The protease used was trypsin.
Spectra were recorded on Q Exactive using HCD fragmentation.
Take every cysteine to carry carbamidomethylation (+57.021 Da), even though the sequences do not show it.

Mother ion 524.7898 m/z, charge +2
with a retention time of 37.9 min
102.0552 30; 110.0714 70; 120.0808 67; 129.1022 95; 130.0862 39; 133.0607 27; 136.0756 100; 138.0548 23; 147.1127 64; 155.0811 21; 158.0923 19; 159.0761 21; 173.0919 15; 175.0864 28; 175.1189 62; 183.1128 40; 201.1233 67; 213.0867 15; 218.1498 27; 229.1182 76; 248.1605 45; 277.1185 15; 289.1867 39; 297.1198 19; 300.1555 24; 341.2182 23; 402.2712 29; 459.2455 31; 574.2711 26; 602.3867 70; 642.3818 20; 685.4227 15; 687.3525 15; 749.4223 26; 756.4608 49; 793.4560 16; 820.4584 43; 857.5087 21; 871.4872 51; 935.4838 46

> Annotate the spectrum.
y1-18 (129.1022) | b2 (229.1182) | y6 (602.3867) | a2 (201.1233) | y1 (147.1127) | y9-64 (871.4872) | y8-64 (756.4608) | y9 (935.4838) | y8 (820.4584) | y3 (289.1867) | y1-17 (130.0862) | y9-18(2+) (459.2455) | y4 (402.2712) | y2 (218.1498) | y7 (749.4223) | b3 (300.1555) | y7-64 (685.4227)

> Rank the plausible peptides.
LDAM[Oxidation]SLLAAK
Confidence in the match: almost certain, 99%
Other candidates: -

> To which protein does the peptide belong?
Nebulin-related-anchoring protein (NRAP, Q86VF7), residues 563 to 572.